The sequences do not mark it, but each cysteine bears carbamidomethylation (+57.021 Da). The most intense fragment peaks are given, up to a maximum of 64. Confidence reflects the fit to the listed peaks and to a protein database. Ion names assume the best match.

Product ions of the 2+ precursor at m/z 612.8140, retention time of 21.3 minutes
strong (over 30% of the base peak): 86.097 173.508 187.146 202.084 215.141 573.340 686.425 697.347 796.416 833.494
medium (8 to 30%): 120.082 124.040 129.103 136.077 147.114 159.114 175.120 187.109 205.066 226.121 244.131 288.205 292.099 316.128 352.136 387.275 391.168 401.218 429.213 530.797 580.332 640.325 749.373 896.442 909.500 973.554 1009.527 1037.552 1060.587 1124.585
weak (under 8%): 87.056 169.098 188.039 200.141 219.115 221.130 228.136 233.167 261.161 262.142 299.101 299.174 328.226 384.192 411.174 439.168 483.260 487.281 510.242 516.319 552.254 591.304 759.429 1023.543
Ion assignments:
86.097 → immonium L/I
87.056 → immonium N
120.082 → immonium F
175.120 → y1+
202.084 → b2+
299.101 → b3-NH3+
316.128 → b3+
401.218 → a4+
429.213 → b4+
640.325 → y5+
697.347 → y6+
796.416 → y7+
909.500 → y8+
1023.543 → y9+
Candidates, best first:
#1 SNNLVGGFFNR (0.99)
Modified residues: none
Theoretical neutral mass: 1223.6047 Da
Explained intensity: 30%
Bonds covered: 6 of 10
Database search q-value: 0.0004

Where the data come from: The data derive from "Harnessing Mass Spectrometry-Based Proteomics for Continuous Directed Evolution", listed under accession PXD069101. The sample material stems from Saccharomyces cerevisiae. Yeast OrthoRep populations carrying the Arabidopsis methionine synthases AtMS1 or AtMS2 were continuously evolved under rising selenomethionine in methionine-free medium. Label-free untargeted proteomics compared evolved with unevolved (starter) populations of each enzyme to assess target enzyme abundance and host methionine metabolic adaptation. Conditions of this sample: method: nano C18 LC, Orbitrap Fusion DDA, label-free. Proteins were subjected to digestion with trypsin. Precursors were fragmented using HCD.